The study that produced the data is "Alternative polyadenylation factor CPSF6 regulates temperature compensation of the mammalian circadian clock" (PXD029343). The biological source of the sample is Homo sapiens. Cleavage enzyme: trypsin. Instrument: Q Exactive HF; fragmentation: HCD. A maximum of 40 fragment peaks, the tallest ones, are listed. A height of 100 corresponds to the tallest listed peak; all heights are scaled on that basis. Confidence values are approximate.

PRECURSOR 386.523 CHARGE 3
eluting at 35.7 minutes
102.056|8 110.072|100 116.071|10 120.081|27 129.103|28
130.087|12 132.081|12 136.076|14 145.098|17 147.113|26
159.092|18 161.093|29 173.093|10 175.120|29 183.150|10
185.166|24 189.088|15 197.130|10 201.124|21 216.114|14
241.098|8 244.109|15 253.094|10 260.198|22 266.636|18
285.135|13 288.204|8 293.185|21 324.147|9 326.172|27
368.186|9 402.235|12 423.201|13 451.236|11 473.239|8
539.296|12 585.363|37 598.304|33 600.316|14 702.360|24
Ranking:
- HDLGHFM(diox)LR (90%)
Mods: dioxidation on M7
Theoretical neutral mass: 1156.5448 Da
Share of listed intensity explained: 32%
Bonds covered: 6 of 8
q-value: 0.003
Protein match: Flavin reductase (NADPH) (BLVRB, P30043)
Position in protein: 179-187
Precursor neutral mass: 1156.547 Da
Peak labels:
110.072,Imm-H
120.081,Imm-F
175.120,y1
253.094,b2
288.204,y2
368.186,y5 2+
423.201,b4
451.236,y3
598.304,y4